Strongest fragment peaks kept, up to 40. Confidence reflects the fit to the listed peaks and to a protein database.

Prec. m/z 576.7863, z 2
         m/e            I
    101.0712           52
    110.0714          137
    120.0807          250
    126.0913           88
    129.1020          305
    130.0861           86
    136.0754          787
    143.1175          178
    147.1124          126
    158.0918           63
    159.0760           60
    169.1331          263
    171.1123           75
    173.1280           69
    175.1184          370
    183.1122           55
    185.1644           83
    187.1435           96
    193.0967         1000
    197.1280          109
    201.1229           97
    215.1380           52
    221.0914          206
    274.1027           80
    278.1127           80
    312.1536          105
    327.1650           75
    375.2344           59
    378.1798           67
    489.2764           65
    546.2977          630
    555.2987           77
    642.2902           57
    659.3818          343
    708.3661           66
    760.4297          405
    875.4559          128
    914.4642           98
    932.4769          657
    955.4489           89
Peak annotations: {"175.1184": "y1", "375.2344": "y3", "489.2764": "y4", "546.2977": "y5", "659.3818": "y6", "760.4297": "y7", "875.4559": "y8", "932.4769": "y9", "221.0914": "b2", "278.1127": "b3", "158.0918": "y1-NH3", "914.4642": "y9-H2O", "193.0967": "a2", "143.1175": "int(LG-CO)", "171.1123": "int(LG)", "173.1280": "int(SL-CO)", "183.1122": "int(SL-H2O)", "187.1435": "int(TL-CO)", "197.1280": "int(TL-H2O)", "201.1229": "int(SL)", "215.1380": "int(TL)", "274.1027": "int(GDT)", "136.0754": "imm Y"}
Assignment: GYGDTLGNSLR
Probability: 99%
Formula: C48H77N15O18
Cleavages seen: 8 of 10
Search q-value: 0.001
Observed mass: 1151.558 Da
Stretches of unproven order: G1-Y2, S9-L10

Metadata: Sample details: organism: Homo sapiens; material: ancient dental calculus; protein fraction: insoluble (GuHCl). Cleavage enzyme: trypsin.